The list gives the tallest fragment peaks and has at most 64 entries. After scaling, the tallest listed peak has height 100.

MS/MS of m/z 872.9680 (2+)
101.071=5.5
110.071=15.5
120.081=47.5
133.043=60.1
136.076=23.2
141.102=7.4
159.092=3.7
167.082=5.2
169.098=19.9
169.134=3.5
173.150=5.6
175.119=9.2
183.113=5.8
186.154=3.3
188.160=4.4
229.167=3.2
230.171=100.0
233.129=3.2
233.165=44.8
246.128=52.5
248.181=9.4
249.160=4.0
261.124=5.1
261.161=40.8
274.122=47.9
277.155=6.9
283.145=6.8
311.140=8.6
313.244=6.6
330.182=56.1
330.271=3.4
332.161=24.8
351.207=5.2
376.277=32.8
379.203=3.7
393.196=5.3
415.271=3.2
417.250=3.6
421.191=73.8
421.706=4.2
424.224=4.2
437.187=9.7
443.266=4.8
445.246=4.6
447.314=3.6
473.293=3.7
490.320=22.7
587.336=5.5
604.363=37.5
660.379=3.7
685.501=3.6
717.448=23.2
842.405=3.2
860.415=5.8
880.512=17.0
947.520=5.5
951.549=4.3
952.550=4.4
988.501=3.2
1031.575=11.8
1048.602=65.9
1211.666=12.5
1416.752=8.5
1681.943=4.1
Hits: {"FIC[Carbamidomethyl]IYPAYLNNK[TMT6plex]": 0.99}
Modifications: carbamidomethylation on C3 and a TMT 6/10/11-plex tag on K12; Theoretical neutral mass: 1743.9221 Da; Precursor mass error: -0.4 ppm; Intensity explained: 78%; Bonds covered: 10 of 11; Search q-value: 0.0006; From protein: Signal recognition particle 19 kDa protein (SRP19, P09132); Residues: 15-26; Residues the ladder does not order: F1-I2
Fragment assignments:
120.081 → F immonium
133.043 → C(cam) immonium
136.076 → Y immonium
141.102 → internal PA-CO
169.098 → internal PA
230.171 → tag ion
233.129 → internal YP-CO
233.165 → a2
246.128 → internal IC[Carbamidomethyl]-CO
249.160 → internal IY-CO
261.124 → internal YP
261.161 → b2
274.122 → internal IC[Carbamidomethyl]
277.155 → internal IY
332.161 → internal YPA
376.277 → y1
393.196 → a3
421.191 → b3
437.187 → internal C[Carbamidomethyl]IY
445.246 → internal IYPA
473.293 → y2-NH3
490.320 → y2
587.336 → y3-NH3
604.363 → y3
717.448 → y4
880.512 → y5
951.549 → y6
952.550 → y6 isotope
1031.575 → y7-NH3
1048.602 → y7
1211.666 → y8

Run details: The biological material was derived from Homo sapiens. Recorded for this sample: strain: iPSC line with NKX2-1 GFP and SFTPC tdTomato reporters; material: iPSC-derived alveolar epithelial type 2 cells; genotype: doxycycline-inducible KRAS G12D in AAVS1; extract: whole proteome; tmt mix: doxycycline vs vehicle. For digestion, trypsin was used. Run on Q Exactive HF-X. The software merged each recognised isotope cluster into one peak at charge 1.